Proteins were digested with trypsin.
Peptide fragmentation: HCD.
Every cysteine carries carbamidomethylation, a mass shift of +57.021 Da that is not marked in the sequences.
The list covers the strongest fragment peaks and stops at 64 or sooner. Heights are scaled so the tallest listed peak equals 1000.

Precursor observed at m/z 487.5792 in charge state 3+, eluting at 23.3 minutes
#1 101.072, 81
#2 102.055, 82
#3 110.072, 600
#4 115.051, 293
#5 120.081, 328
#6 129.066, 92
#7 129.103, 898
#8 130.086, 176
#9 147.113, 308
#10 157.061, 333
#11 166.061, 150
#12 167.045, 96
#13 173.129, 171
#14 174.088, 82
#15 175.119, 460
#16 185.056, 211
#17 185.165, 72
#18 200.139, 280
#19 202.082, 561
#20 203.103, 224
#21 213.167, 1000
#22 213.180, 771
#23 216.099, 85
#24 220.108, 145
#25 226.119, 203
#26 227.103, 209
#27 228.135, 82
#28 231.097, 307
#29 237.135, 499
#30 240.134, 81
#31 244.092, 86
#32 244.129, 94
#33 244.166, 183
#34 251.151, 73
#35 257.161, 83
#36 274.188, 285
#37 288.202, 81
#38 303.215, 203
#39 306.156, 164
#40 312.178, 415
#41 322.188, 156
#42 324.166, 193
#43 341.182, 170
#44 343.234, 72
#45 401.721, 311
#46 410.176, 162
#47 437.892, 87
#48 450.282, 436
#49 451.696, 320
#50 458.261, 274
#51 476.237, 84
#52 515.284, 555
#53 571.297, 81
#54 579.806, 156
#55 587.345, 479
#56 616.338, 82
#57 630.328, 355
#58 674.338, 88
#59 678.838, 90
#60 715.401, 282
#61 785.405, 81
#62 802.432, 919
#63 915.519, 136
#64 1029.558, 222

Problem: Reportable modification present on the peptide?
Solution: None.

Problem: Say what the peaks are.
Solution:
m/z 147.113: y1 +K
m/z 303.215: y2 +R
m/z 450.282: y3 +F
m/z 587.345: y4 +H
m/z 715.401: y5 +Q
m/z 802.432: y6 +S
m/z 401.721: y6^2
m/z 915.519: y7 +L
m/z 458.261: y7^2
m/z 1029.558: y8 +N
m/z 515.284: y8^2
m/z 579.806: y9^2 +E
m/z 630.328: y10^2 +T
m/z 202.082: b2 +SN
m/z 129.103: y1-18
m/z 130.086: y1-17
m/z 785.405: y6-17
m/z 571.297: y9-17^2
m/z 678.838: y11-17^2
m/z 185.056: b2-17
m/z 174.088: a2
m/z 200.139: NL-28 internal
m/z 203.103: TE-28 internal
m/z 216.099: NT internal
m/z 228.135: NL internal
m/z 231.097: TE internal
m/z 244.092: EN internal
m/z 101.072: imm. Q
m/z 102.055: imm. E
m/z 110.072: imm. H
m/z 120.081: imm. F

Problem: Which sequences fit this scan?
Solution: SNTENLSQHFRK
Certainty: 0.99

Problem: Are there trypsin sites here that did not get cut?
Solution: It contains 1, located after R11.

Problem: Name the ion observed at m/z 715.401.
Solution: m/z 715.401 = y5; the last 5 residues (QHFRK), charge 1+.

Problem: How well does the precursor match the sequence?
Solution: Referenced to the computed m/z of 487.5795, the error is -0.7 ppm.

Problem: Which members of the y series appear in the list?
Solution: y1, y2, y3, y4, y5, y6, y7, y8, y9 and y10.